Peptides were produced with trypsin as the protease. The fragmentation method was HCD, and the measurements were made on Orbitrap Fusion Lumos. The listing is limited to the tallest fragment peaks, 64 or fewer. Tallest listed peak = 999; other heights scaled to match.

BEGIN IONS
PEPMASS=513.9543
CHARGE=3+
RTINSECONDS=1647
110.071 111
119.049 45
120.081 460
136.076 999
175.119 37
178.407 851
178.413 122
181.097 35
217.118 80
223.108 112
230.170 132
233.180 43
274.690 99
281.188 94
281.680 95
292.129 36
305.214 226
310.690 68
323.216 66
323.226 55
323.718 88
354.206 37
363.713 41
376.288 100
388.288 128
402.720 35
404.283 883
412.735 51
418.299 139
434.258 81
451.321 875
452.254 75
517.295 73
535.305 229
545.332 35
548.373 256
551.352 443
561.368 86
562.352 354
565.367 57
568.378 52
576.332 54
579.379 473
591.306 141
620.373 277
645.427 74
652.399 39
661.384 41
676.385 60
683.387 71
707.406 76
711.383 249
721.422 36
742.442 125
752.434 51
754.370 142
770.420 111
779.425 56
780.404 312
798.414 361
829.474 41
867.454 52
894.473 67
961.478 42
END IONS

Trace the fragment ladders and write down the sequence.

With m/z 513.9543 and charge 3+, the precursor has a neutral mass of 1538.841 Da.

y-ion series, C-terminus onward, starting at 19.018 (water plus a proton):
y1 451.321: +432.303 = K(+304.21)
y2 579.379: +128.058 = Q
y3 742.442: +163.063 = Y
y4 829.474: +87.032 = S
From the end of the y ladder to the whole peptide (MH+): 710.37 = residues not identified by this step

b-ion series, N-terminus onward, starting at 1.007 (a proton):
b1 404.283: +403.276 = V with the terminal +304.21
b2 551.352: +147.069 = F
b3 711.383: +160.031 = C(+57.02)
b4 798.414: +87.031 = S
b5 961.478: +163.064 = Y
Difference between MH+ less water and the last b ion: 560.36 = a gap that could be K(+304.21) + Q

The matched peptide reads (+304.21)-VFC(+57.02)SYQK(+304.21) and has a calculated mass of 1538.841 Da.

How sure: very strong
Fragment annotation: 120.08 -> immonium F, 136.08 -> immonium Y, 281.68 -> y2-NH3^2+, 292.13 -> internal-YQ, 305.21 -> intact tag, 376.29 -> a1, 404.28 -> b1, 451.32 -> y1, 551.35 -> b2, 561.37 -> y2-H2O, 562.35 -> y2-NH3, 579.38 -> y2, 683.39 -> a3, 711.38 -> b3, 742.44 -> y3, 770.42 -> a4, 780.40 -> b4-H2O, 798.41 -> b4, 829.47 -> y4, 961.48 -> b5